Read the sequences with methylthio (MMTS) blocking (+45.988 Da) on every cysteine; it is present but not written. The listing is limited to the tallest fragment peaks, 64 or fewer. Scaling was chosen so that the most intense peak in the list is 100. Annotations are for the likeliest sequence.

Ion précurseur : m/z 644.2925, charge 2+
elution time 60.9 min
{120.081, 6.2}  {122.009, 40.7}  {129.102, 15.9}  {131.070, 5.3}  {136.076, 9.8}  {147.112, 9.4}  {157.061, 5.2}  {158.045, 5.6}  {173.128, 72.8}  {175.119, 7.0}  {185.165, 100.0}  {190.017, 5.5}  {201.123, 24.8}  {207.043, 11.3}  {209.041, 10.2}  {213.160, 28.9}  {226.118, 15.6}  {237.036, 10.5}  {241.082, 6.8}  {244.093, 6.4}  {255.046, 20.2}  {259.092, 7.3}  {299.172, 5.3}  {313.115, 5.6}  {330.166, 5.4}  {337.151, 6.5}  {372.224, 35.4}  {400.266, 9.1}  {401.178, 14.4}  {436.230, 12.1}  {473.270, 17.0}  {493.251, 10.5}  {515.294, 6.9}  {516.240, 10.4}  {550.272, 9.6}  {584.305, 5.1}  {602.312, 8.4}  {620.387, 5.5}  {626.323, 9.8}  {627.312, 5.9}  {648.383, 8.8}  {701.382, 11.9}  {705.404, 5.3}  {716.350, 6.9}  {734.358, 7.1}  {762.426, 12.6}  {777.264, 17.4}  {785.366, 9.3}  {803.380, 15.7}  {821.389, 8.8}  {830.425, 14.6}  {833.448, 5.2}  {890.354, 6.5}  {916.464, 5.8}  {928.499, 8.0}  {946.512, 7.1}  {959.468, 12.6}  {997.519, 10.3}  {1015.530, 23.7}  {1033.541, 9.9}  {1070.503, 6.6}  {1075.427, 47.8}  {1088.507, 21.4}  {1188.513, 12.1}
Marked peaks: 185.165 -> a2; 213.160 -> b2; 237.036 -> y2-H2O; 255.046 -> y2; 299.172 -> internal LGQ; 436.230 -> internal GQLH; 620.387 -> a6; 648.383 -> b6; 705.404 -> b7; 762.426 -> b8; 777.264 -> y8; 890.354 -> y9; 928.499 -> b10-H2O; 946.512 -> b10; 1015.530 -> b11-H2O; 1033.541 -> b11; 1075.427 -> y11; 1188.513 -> y12
Top candidate: VLGQLHGGPSSCS
Assignment confidence: 99%
Modifications: only the fixed ones
Error: -3.3 ppm
Share of listed intensity explained: 38%
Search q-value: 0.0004
Measured neutral mass: 1286.570 Da
Specificity: one end was not made by the enzyme
Stretches of unproven order: G3-Q4, P9-S10, C12-S13

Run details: Organism of origin: Marchantia polymorpha. Protein cleavage by trypsin. The mass spectrometer used was Orbitrap Exploris 480, with HCD as the fragmentation method.